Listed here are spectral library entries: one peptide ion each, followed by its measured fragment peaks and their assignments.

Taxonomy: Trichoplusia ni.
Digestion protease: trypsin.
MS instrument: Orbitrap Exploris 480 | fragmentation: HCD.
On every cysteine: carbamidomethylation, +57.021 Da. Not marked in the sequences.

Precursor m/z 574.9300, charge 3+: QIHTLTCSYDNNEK
619.269,999 "y5"
136.076,970 "Y immonium"
133.043,857 "C(cam) immonium"
869.363,739 "y7"
782.332,644 "y6"
504.241,379 "y4"
676.377,295 "b6-H2O"
659.352,271
654.368,267
223.107,260
463.227,226 "b4-NH3"
379.208,215 "b3"
694.389,212 "b6"
836.393,211
435.235,193
567.335,192
1029.388,192 "y8"
338.692,170 "b6-H2O²⁺"
390.198,167 "y3"
658.368,160
274.170,159
480.256,155 "b4"
741.399,153
339.183,149 "b6-NH3²⁺"
239.113,145 "internal-HT"
854.404,145
593.340,144 "b5"
733.873,137
361.199,134 "b3-H2O"
330.182,134
329.688,132
231.626,132 "b4-H2O²⁺"
129.102,129 "y1-H2O"
462.247,121 "b4-H2O"
258.145,114 "y2-H2O"
569.282,109
274.663,107
130.087,103 "y1-NH3"
487.217,102 "y4-NH3"
558.304,98
ID confidence: almost certain

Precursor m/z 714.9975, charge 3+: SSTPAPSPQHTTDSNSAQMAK
850.390,999 "y16²⁺"
758.849,713 "y14²⁺ iso1"
758.347,647 "y14²⁺"
934.433,611 "y18²⁺"
141.102,574 "internal-PA-CO"
169.097,548 "internal-PA"
258.108,478 "b3-H2O"
886.412,408
252.133,394 "internal-TPA-H2O"
801.865,321 "y15²⁺"
1052.458,313 "y10"
1153.517,260 "y11"
841.888,256 "y16-H2O²⁺ iso1"
157.061,204 "b2-H2O"
836.395,199 "y8"
349.191,193 "y3"
1290.578,178 "y12"
951.414,177 "y9"
645.790,175 "y12²⁺"
749.348,159
226.119,157 "internal-PQ"
199.108,155 "internal-TP"
129.066,145
129.102,144 "y1-H2O"
185.092,143 "internal-PS"
218.150,139 "y2"
841.388,134 "y16-H2O²⁺"
792.862,128 "y15-H2O²⁺"
147.077,121 "a2"
807.352,117
181.097,117 "internal-TP-H2O"
175.071,115 "b2"
147.113,113 "y1"
1515.697,108 "y14"
885.912,107 "y17²⁺"
270.144,106 "internal-TPA"
567.262,104
676.799,102
353.183,97 "internal-PAPS"
477.251,88 "y4"
ID confidence: almost certain

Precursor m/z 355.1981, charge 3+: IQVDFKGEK
129.102,999 "y1-H2O"
723.368,606 "y6"
120.081,554 "F immonium"
333.176,528 "y3"
183.113,481
467.239,404 "y8-NH3²⁺"
147.113,372 "y1"
130.086,371 "y1-NH3"
304.674,358 "y5²⁺"
466.745,335 "y8-H2O²⁺"
461.271,310 "y4"
608.339,285 "y5"
131.118,235
200.139,216
242.150,215 "b2"
182.129,112
411.721,100 "y7²⁺"
211.108,96
325.151,90
326.135,88
705.357,87 "y6-H2O"
362.187,81 "y6²⁺"
787.367,75
225.123,75 "b2-NH3"
276.171,70 "internal-FK"
235.108,68
443.262,67 "y4-H2O"
343.162,64 "internal-QVD"
577.262,62
315.166,60 "y3-H2O"
458.732,59
215.102,59 "internal-VD"
276.154,58 "y2"
457.743,57
434.899,56
208.097,53
706.342,50 "y6-NH3"
187.108,50 "internal-VD-CO"
429.560,49
304.653,48
ID confidence: almost certain

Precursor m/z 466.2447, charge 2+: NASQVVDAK
158.092,999 "a2"
218.150,695 "y2"
746.404,681 "y7"
186.087,531 "b2"
333.177,430 "y3"
531.313,409 "y5"
216.098,363 "internal-SQ"
141.066,358
827.426,352
432.245,341 "y4"
315.166,304 "y3-H2O"
129.102,228 "y1-H2O"
147.113,215 "y1"
642.346,206 "y6-NH3"
438.270,193
226.118,175
420.261,160
659.372,157 "y6"
130.086,125 "y1-NH3"
339.203,124
353.182,92
169.061,90 "b2-NH3"
442.228,89 "internal-QVVD"
817.442,88 "y8"
403.235,83
200.139,82 "y2-H2O"
311.208,82
239.065,82
255.109,78 "b3-H2O"
297.120,74
414.233,68 "y4-H2O"
238.082,65
315.130,65
282.145,63
448.254,62
396.189,59
171.113,58
128.071,55
228.134,53 "internal-QV"
256.093,49 "b3-NH3"
ID confidence: almost certain

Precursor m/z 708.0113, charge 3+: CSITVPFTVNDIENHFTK
1117.527,999 "y9"
248.070,871 "b2"
781.386,822 "y13²⁺"
220.075,710 "a2"
444.191,697 "b4-H2O"
217.133,664 "internal-PF-CO"
173.128,580 "internal-SI-CO"
343.143,577 "b3-H2O"
245.128,570 "internal-PF"
133.043,558 "a1"
1317.643,557 "y11"
120.081,540 "F immonium"
346.176,506 "internal-PFT"
543.259,444 "b5-H2O"
230.059,437 "b2-H2O"
328.165,422 "internal-PFT-H2O"
775.373,413 "y6"
888.456,402 "y7"
1216.595,394 "y10"
1003.484,389 "y8"
157.061,364
1561.764,356 "y13"
772.878,342 "y13-NH3²⁺"
646.331,300 "y5"
201.123,289 "internal-SI"
361.154,279 "b3"
772.381,270 "y13-H2O²⁺"
139.050,257
1100.504,255 "y9-NH3"
197.128,238 "internal-VP"
248.160,233 "y2"
462.201,228 "b4"
532.288,219 "y4"
129.102,214 "y1-H2O"
395.229,208 "y3"
674.314,208 "internal-PFTVND"
561.271,195 "b5"
284.160,187
215.139,183 "internal-IT"
525.248,172
ID confidence: almost certain